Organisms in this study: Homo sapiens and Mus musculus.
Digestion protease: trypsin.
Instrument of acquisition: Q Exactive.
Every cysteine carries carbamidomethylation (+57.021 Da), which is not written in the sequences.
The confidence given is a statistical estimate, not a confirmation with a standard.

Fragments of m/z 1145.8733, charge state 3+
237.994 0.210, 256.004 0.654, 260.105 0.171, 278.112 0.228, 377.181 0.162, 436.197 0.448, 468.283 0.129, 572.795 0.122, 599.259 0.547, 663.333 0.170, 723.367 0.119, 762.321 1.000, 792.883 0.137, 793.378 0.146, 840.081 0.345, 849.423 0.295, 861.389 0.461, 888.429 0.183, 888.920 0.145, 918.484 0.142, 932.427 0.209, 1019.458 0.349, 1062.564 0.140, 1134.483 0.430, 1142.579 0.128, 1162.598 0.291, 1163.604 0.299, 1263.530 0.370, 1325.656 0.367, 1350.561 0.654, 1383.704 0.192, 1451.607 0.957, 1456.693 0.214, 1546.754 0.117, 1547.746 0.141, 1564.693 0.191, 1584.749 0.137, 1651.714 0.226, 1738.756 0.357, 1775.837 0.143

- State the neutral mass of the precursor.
  3434.598 Da, i.e. (m/z − 1.00728) × 3.

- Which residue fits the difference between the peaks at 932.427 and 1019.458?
  The two peaks differ by 87.031; this matches serine (S), residue mass 87.032.

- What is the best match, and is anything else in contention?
  1. ATLTVDKSSSTAYMQLSSLTSEDSAVYYCTR | 0.99

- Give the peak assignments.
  {"260.105": "internal MQ", "436.197": "y3", "468.283": "b5-H2O", "572.795": "b12-H2O++", "599.259": "y4", "663.333": "b13++", "762.321": "y5", "792.883": "b15++", "793.378": "b15++ isotope", "849.423": "b16++", "861.389": "y6", "932.427": "y7", "1019.458": "y8", "1134.483": "y9", "1162.598": "b12", "1163.604": "b12 isotope", "1263.530": "y10", "1325.656": "b13", "1350.561": "y11", "1451.607": "y12", "1456.693": "b14", "1564.693": "y13", "1584.749": "b15", "1651.714": "y14", "1738.756": "y15"}

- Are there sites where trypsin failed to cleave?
  1 (after K7).